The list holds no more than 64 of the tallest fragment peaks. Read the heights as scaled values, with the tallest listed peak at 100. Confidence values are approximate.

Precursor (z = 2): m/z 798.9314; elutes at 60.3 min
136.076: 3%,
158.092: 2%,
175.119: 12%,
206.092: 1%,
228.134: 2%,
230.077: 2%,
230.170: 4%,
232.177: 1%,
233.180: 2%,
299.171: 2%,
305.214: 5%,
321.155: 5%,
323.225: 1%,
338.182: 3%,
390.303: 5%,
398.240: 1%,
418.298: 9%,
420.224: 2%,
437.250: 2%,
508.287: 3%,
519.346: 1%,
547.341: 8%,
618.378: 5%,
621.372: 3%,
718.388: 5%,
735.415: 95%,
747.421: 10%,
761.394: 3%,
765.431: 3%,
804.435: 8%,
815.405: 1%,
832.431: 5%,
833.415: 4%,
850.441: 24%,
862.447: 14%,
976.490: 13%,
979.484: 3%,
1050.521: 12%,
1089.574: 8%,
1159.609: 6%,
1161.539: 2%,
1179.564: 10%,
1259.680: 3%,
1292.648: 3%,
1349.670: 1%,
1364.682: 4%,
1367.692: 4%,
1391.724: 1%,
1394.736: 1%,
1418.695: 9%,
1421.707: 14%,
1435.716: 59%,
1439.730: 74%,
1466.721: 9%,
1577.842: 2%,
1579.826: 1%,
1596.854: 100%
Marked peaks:
Imm-Y	136.076
y1-NH3	158.092
y1	175.119
internal NL	228.134
internal N[Deamidated]N	230.077
internal NLA	299.171
intact tag	305.214
y2-NH3	321.155
y2	338.182
a1	390.303
internal NLAV	398.240
b1	418.298
y3-NH3	420.224
y3	437.250
y4	508.287
a2	519.346
b2	547.341
b3	618.378
y5	621.372
y6-NH3	718.388
y6	735.415
b4	747.421
y7-NH3	833.415
y7	850.441
b5	862.447
b6	976.490
y8	979.484
y9	1050.521
b7	1089.574
y10	1179.564
b9	1259.680
precursor	1596.854
Possible identities:
#1 [TMTpro]-LEAEN[Deamidated]NLAVYR (high)
Modified residues: a TMTpro tag on the N-terminus and deamidation on N5; Theoretical neutral mass: 1595.8480 Da; Cleavages seen: 10 of 10; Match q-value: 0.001; Taxon: Rattus norvegicus; Precursor neutral mass: 1595.848 Da; Order taken from the database: none

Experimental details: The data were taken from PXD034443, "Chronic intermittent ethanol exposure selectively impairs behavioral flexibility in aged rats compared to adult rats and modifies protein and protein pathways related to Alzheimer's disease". The sample was taken from Rattus norvegicus. Experimental condition: material: hippocampus; time: aged (70 weeks old at start); tmt mix: ethanol gavage and water gavage rats; fraction: 15. Proteolytic enzyme: trypsin. Run on Q Exactive HF.